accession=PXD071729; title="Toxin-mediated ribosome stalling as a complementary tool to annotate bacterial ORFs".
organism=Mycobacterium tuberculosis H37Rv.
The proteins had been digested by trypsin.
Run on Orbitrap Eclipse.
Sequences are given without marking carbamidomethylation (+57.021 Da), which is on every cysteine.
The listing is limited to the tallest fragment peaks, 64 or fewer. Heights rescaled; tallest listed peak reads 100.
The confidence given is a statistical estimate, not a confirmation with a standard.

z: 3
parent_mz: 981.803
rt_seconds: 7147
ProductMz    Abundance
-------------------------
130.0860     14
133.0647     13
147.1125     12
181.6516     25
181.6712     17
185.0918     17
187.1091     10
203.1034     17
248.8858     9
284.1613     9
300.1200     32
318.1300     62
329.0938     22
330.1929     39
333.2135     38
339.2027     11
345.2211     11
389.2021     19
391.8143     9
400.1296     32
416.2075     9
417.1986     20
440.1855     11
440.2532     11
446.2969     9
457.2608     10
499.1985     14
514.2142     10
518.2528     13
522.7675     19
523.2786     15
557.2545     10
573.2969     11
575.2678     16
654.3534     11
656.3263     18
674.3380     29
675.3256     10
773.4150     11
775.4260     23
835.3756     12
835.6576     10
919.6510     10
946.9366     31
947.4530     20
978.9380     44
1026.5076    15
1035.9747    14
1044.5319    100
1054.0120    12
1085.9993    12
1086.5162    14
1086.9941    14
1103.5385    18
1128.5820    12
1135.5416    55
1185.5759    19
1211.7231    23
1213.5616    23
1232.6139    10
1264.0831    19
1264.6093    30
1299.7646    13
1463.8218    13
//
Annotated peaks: {"y(1) +K": 147.1125, "y(3) +SV": 333.2135, "y(4) +I": 446.2969, "y(7) +NTN": 775.4260, "y(10) +PGD": 1044.5319, "y(10)^2": 522.7675, "y(18)^2": 978.9380, "y(20)^2 +TL": 1085.9993, "y(21)^2 +V": 1135.5416, "y(23)^2 +GV": 1213.5616, "b(2) +TT": 203.1034, "b(3) +D": 318.1300, "b(4) +V": 417.1986, "b(5) +T": 518.2528, "b(6) +G": 575.2678, "b(7) +V": 674.3380, "b(8) +V": 773.4150, "y(1)-17": 130.0860, "y(10)-18": 1026.5076, "y(18)-64^2": 946.9366, "y(21)-64^2": 1103.5385, "b(2)-18": 185.0918, "b(3)-18": 300.1200, "b(6)-18": 557.2545, "b(7)-18": 656.3263, "a(4)": 389.2021, "SV internal": 187.1091}
Likeliest peptide: TTDVTGVVTLPEGTEM[+15.9949]VMPGDNTNISVK + a sodium ion in place of a proton (+21.982 Da) (site open), very weak; else TTDVTGVVTLPEGTEMVM[+15.9949]PGDNTNISVK plus a sodium ion in place of a proton (+21.982 Da), site not determined, very weak
The site of the modification is ambiguous.